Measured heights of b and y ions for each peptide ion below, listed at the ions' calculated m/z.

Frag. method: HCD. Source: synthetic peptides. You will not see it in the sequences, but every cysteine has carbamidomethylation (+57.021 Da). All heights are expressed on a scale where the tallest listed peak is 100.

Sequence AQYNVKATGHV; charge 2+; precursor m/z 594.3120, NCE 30
200.103 100 b2
255.145 15 y2
312.167 13 y3
363.166 12 b3
413.214 19 y4
477.209 15 b4
484.251 22 y5
494.764 53 y9²⁺
535.773 32 b10²⁺
558.793 12 y10²⁺
576.278 15 b5
612.346 47 y6
711.415 25 y7
825.458 35 y8
933.479 9 b9
988.521 77 y9

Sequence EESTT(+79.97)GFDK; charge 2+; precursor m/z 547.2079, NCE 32
147.113 81 y1
259.092 25 b2
262.140 58 y2
374.649 8 y6²⁺
409.208 22 y3
418.165 12 y7²⁺
466.230 100 y4
647.244 21 y5
748.291 13 y6
835.323 64 y7

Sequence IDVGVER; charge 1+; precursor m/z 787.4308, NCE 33
175.119 16 y1
229.118 3 b2
304.162 2 y2
385.208 9 b4
484.277 2 b5
559.320 100 y5

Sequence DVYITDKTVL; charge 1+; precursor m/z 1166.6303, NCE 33
215.103 25 b2
378.166 100 b3
460.313 16 y4
491.250 25 b4
575.340 7 y5
592.298 13 b5
676.388 8 y6
707.325 4 b6
789.472 2 y7
835.420 3 b7
936.467 28 b8
952.535 1 y8
1035.536 5 b9

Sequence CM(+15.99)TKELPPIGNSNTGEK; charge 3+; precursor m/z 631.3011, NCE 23
308.073 3 b2
390.175 4 b6²⁺
403.686 1 y8²⁺
438.701 45 b7²⁺
487.228 39 b8²⁺
508.754 9 y10²⁺
543.770 24 b9²⁺
548.267 3 y5
557.280 100 y11²⁺
572.280 9 b10²⁺
629.302 1 b11²⁺
635.299 4 y6
749.342 9 y7
779.343 39 b6
792.915 5 y15²⁺
806.364 41 y8
876.395 4 b7
919.448 13 y9
1016.501 37 y10
1113.553 5 y11